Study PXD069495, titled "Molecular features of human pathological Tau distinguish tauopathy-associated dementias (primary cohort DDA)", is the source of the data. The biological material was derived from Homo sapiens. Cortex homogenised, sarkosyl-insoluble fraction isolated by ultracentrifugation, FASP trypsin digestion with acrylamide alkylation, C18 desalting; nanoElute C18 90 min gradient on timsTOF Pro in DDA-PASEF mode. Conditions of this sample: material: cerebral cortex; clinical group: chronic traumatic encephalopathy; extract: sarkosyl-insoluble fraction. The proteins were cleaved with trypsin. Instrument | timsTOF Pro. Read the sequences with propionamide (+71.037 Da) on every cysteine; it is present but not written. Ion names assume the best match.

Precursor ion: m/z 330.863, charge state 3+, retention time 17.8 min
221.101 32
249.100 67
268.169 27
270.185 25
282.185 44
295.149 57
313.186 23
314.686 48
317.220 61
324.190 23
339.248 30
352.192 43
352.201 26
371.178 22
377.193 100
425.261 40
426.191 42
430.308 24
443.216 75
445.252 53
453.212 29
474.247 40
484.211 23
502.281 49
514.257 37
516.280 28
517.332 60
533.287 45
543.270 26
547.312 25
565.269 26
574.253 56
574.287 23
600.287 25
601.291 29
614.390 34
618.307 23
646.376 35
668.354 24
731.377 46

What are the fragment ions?
m/z 221.101: a2+
m/z 249.100: b2+
m/z 313.186: KPS internal
m/z 317.220: y3+
m/z 377.193: b3+
m/z 430.308: y4+
m/z 474.247: b4+
m/z 517.332: y5+
m/z 543.270: b5-H2O+
m/z 614.390: y6+
m/z 731.377: b7+

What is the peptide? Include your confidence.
{"[Gln->pyro-Glu]-QHKPSLGIK": "99%"}

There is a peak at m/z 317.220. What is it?
Ion: y3+. m/z: 317.220. Corresponds to the last 3 residues (GIK), charge 1+.